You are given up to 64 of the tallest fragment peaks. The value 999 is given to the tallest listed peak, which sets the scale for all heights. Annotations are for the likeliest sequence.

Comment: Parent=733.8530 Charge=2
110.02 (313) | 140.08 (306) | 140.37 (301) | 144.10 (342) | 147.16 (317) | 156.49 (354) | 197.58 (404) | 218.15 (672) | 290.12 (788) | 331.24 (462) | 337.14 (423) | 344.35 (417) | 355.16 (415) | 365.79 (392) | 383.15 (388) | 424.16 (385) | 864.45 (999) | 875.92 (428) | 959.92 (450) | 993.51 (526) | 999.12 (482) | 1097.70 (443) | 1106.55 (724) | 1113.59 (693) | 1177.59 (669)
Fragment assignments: 218.15 -> y2 +AK | 331.24 -> y3 +L | 864.45 -> y8 | 1106.55 -> y10 +NQ | 1177.59 -> y11 +A | 290.12 -> b3 +AAM(ox) | 1113.59 -> y11-CH4SO
Peptide candidates:
1) AAM(ox)ANQTEM(ox)GVLAK, 90%
Calculated monoisotopic mass: 1465.6905 Da | Explained intensity: 41% | Bonds covered: 5 of 13 | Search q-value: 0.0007 | From protein: Adenylate kinase (adk, Q97SU1) | Residues: 37-50 | Neutral mass: 1465.691 Da | Residues whose order the peaks leave open: A1-M3, N5-Q6, T7-V11, A13-K14

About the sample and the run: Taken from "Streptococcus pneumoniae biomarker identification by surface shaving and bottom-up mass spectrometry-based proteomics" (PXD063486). Source species: Streptococcus pneumoniae. The protein sample was treated with trypsin for digestion.